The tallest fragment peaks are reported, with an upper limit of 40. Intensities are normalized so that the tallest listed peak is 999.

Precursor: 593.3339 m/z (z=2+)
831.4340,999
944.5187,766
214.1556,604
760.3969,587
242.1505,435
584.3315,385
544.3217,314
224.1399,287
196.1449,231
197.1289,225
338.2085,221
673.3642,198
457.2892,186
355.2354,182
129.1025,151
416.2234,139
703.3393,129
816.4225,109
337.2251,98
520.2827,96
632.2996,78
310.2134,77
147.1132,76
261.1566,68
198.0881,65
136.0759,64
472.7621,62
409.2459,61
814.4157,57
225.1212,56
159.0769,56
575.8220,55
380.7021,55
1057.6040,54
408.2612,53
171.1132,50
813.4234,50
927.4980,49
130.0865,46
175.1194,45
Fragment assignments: 129.1025 (y1-H2O), 130.0865 (y1-NH3), 147.1132 (y1), 159.0769 (int AS), 214.1556 (a2), 224.1399 (b2-H2O), 225.1212 (b2-NH3), 242.1505 (b2), 337.2251 (b3-H2O), 338.2085 (b3-NH3), 355.2354 (b3), 380.7021 (y7 2+), 408.2612 (b4-H2O), 409.2459 (b4-NH3), 416.2234 (y8 2+), 457.2892 (y4), 472.7621 (y9 2+), 520.2827 (b10 2+), 544.3217 (y5), 584.3315 (precursor-H2O 2+), 673.3642 (y6), 760.3969 (y7), 813.4234 (y8-H2O), 831.4340 (y8), 927.4980 (y9-NH3), 944.5187 (y9), 1057.6040 (y10)
ID: QLIASESPGRK, near certain, 99%
Mods: none | Formula: C50H88N16O17 | Calculated monoisotopic mass: 1184.6513 Da | Backbone bonds with an ion: 8 of 10 | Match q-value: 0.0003 | Source protein: Peptidoglycan recognition protein (Q9XTN0) | Protein's organism: Bombyx mori | Measured neutral mass: 1184.653 Da | Residues whose order the peaks leave open: P8-R10

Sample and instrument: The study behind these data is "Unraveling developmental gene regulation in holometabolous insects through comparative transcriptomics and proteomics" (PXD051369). Sample: Bombyx mori. Sample details: material: whole animal; time: pupa, day 3 post-pupation; stage: pupa. Peptides were produced with trypsin as the protease. Precursors were fragmented using HCD; instrument: Orbitrap Exploris 480.